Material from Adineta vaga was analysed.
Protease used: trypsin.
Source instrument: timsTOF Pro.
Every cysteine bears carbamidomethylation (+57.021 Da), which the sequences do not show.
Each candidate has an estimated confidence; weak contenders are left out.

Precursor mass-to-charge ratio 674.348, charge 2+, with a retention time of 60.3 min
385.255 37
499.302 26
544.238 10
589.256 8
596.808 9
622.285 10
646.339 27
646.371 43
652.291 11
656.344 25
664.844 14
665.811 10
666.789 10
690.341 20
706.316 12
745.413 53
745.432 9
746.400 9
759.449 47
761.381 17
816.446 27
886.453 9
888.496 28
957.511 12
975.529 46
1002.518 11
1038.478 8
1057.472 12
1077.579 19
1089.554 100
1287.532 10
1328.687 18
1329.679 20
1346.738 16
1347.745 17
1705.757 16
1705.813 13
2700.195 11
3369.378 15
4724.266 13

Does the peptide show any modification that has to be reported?
No modifications to list.

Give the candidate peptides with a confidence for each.
TGVDSELFNPIR [99%]

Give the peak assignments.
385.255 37 y3+
499.302 26 y4+
544.238 10 ?
589.256 8 b6+
596.808 9 ?
622.285 10 ?
646.339 27 ?
646.371 43 y5+
652.291 11 ?
656.344 25 ?
664.844 14 ?
665.811 10 ?
666.789 10 ?
690.341 20 ?
706.316 12 ?
745.413 53 ?
745.432 9 ?
746.400 9 ?
759.449 47 y6+
761.381 17 ?
816.446 27 ?
886.453 9 ?
888.496 28 y7+
957.511 12 y8-H2O+
975.529 46 y8+
1002.518 11 ?
1038.478 8 ?
1057.472 12 ?
1077.579 19 ?
1089.554 100 ?
1287.532 10 ?
1328.687 18 ?
1329.679 20 ?
1346.738 16 ?
1347.745 17 ?
1705.757 16 ?
1705.813 13 ?
2700.195 11 ?
3369.378 15 ?
4724.266 13 ?

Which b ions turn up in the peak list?
b6.